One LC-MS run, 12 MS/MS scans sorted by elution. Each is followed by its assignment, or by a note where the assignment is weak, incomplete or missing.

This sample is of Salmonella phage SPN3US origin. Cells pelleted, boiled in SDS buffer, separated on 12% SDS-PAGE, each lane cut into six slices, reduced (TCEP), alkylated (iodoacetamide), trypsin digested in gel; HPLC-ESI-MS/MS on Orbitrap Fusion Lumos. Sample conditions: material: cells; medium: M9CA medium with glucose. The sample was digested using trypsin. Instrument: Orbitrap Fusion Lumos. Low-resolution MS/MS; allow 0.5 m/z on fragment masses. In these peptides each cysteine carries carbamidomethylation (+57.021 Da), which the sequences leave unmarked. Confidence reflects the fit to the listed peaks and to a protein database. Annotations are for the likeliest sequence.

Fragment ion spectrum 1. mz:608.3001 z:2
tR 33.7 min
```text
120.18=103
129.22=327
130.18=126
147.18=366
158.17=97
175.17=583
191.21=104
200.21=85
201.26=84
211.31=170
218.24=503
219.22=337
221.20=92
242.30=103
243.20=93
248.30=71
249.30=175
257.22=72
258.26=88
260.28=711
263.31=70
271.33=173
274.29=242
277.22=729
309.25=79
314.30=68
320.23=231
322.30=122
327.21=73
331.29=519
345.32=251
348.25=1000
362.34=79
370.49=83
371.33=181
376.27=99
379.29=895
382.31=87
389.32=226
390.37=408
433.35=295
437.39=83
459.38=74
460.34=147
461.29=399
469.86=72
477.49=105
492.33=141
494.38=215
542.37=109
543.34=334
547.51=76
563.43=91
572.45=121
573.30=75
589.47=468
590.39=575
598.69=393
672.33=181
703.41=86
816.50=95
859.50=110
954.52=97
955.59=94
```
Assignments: -
Top candidate: unknown

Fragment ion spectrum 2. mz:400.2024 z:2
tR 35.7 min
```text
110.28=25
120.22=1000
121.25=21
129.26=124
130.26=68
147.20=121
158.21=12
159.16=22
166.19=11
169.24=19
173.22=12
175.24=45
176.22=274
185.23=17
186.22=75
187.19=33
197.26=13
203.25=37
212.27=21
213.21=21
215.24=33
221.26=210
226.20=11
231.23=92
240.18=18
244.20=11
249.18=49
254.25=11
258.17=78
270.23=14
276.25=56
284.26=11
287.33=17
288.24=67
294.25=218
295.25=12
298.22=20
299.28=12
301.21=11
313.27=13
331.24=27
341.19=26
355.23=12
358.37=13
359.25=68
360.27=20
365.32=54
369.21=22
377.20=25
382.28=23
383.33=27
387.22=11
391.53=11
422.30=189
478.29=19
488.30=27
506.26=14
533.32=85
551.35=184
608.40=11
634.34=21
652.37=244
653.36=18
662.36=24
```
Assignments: y1 = 147.20, y2 = 294.25, y3 = 365.32, y4 = 422.30, y5 = 551.35, y6 = 652.37, b2 = 249.18, y1-H2O = 129.26, y5-H2O = 533.32, y6-H2O = 634.34, b2-H2O = 231.23, b5-H2O = 488.30, a2 = 221.26
Top candidate: FTEGAFK
How sure: confident, 98%
PTMs: none; Precursor mass error: -1.2 ppm; Matched intensity: 39%

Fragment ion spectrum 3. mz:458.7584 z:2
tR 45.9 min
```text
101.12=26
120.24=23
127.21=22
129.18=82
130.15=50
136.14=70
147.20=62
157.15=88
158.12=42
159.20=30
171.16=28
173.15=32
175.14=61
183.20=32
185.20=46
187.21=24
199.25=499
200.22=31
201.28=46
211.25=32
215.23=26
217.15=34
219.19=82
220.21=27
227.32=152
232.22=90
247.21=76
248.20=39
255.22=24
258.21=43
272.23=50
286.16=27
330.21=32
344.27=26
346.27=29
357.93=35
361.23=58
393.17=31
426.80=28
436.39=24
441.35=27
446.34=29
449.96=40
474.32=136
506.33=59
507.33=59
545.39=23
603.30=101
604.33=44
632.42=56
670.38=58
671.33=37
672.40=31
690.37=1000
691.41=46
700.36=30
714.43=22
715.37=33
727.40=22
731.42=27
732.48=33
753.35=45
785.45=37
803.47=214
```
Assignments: y1 = 175.14, y2 = 232.22, y3 = 361.23, y4 = 474.32, y5 = 603.30, y6 = 690.37, y7 = 803.47, b2 = 227.32, y1-H2O = 157.15, y7-H2O = 785.45, a2 = 199.25, a3 = 286.16, y5 13C = 604.33, y6 13C = 691.41
Top candidate: ILSEIEGR
How sure: confident, 99%
PTMs: none; Precursor mass error: -0.3 ppm; Matched intensity: 57%

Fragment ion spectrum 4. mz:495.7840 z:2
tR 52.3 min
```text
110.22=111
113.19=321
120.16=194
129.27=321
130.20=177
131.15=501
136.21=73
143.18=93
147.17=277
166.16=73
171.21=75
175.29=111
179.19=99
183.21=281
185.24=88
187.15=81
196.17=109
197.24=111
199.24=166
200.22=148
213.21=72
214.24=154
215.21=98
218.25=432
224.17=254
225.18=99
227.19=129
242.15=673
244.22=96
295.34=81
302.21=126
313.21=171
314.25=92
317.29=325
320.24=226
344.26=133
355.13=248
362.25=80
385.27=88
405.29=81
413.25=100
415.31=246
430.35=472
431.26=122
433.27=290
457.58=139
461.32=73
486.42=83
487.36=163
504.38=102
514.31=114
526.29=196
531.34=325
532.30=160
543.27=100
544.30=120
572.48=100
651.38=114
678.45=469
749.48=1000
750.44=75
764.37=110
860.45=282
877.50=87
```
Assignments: -
Top candidate: not identified

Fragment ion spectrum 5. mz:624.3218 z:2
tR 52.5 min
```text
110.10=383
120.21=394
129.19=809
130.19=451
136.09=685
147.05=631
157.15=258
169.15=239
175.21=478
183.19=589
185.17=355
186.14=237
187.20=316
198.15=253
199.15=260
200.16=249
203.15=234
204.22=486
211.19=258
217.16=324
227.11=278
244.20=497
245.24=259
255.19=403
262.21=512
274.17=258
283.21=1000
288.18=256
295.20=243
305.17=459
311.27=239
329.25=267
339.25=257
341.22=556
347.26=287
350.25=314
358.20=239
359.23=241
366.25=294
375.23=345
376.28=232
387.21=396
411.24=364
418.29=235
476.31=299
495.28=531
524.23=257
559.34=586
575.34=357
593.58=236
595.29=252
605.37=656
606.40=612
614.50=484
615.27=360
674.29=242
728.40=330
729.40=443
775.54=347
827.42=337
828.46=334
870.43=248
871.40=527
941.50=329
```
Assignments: -
Top candidate: unidentified

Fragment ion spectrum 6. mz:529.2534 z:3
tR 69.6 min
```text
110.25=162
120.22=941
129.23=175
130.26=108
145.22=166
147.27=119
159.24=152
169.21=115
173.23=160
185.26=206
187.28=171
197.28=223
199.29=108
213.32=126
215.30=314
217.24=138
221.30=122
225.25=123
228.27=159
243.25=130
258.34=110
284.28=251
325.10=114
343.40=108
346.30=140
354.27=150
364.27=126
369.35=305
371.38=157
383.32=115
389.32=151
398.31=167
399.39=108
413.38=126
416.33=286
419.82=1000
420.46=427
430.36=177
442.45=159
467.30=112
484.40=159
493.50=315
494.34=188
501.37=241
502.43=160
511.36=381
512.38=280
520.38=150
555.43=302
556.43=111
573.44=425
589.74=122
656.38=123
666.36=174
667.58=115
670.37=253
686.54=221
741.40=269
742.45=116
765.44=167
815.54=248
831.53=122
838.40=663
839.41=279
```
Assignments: -
Top candidate: not identified

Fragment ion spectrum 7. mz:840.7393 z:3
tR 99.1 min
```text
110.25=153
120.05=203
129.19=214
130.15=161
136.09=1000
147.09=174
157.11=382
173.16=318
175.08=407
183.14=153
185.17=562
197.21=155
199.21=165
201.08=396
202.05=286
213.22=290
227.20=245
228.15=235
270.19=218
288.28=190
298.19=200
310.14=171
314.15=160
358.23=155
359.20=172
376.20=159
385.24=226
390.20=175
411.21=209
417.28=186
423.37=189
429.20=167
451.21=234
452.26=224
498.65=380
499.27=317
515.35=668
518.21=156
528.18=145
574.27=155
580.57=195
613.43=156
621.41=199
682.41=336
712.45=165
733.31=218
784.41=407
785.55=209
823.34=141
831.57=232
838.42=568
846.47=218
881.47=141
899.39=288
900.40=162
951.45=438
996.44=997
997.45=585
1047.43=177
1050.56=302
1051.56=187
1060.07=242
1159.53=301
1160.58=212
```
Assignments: -
Top candidate: no confident match

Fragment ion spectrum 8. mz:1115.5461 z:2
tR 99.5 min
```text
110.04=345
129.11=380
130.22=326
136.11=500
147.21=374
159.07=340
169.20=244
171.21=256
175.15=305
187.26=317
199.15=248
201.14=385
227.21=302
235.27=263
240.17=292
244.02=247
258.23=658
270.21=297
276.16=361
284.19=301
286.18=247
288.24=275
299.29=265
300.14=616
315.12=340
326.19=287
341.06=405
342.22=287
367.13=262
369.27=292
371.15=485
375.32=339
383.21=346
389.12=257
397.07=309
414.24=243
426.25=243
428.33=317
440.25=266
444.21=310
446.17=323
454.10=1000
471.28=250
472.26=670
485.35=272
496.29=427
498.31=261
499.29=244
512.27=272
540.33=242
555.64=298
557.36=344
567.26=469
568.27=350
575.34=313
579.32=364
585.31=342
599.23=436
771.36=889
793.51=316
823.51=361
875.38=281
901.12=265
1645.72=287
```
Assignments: y2 = 227.21, y3 = 341.06, y15 = 1645.72, b5 = 498.31, b4-NH3 = 367.13, a6 = 557.36, y5 or b6 = 585.31, y15++ or b16++ = 823.51, imm H = 110.04
Top candidate: QAIANSFARALQSSISEDNAH
How sure: leaning, 65%

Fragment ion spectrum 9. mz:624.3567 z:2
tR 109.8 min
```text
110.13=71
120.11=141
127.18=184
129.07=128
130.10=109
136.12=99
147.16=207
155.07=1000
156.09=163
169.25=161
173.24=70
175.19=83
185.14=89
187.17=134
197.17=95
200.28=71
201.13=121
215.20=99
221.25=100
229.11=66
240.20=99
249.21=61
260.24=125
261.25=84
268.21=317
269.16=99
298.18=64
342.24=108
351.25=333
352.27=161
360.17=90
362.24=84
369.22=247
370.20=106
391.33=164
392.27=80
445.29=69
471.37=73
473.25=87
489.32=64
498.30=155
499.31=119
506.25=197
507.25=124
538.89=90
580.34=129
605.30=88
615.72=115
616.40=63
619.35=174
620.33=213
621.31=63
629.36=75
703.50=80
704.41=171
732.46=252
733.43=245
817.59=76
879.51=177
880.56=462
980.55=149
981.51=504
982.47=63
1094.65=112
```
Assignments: -
Top candidate: unidentified

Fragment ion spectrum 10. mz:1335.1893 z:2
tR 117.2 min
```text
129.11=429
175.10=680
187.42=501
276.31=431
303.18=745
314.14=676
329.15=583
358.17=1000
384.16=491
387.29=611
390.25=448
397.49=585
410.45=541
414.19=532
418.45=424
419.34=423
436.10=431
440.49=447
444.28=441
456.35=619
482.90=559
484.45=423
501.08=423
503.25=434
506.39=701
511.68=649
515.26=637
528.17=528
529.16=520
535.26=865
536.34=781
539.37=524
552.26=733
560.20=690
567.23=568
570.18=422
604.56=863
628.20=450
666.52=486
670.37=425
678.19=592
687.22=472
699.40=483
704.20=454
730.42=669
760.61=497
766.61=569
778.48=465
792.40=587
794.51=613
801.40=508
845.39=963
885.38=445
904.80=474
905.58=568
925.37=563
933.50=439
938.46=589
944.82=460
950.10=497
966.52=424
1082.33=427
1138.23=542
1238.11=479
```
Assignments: y1 = 175.10, y2 = 303.18, b4 = 329.15, b5 = 444.28
Top candidate: DAAADWLLPQLPEEYAATLRAAQR
How sure: doubtful, 35%
Also possible: AVASGDTDQLQAIAPGQPFRLQQTR selected as M+1, doubtful, 5%
More than one peptide fits the precursor and some of the fragments.

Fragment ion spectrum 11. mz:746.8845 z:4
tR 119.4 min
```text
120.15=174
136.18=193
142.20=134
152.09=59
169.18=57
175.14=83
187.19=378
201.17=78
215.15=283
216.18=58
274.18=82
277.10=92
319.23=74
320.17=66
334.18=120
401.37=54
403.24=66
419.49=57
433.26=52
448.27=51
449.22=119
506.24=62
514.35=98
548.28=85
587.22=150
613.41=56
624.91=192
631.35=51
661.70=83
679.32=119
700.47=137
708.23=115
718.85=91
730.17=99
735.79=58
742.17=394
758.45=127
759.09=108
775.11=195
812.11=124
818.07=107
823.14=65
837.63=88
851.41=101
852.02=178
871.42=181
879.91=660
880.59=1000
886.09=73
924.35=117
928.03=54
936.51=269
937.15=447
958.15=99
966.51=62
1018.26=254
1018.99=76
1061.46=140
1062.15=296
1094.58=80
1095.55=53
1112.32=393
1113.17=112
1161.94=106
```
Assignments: -
Top candidate: not identified

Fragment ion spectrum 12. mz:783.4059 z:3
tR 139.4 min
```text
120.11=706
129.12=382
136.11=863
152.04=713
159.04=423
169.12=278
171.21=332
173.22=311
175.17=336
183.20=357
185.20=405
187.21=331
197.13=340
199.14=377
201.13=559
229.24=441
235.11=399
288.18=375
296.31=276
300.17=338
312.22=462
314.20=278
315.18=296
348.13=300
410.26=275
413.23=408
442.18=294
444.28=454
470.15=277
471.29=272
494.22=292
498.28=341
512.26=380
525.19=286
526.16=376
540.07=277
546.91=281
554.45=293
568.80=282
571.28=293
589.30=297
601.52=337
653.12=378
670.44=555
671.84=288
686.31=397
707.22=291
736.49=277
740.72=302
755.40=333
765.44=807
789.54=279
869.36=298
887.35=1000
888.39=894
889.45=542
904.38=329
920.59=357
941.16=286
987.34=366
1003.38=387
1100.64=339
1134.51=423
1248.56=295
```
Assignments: -
Top candidate: none found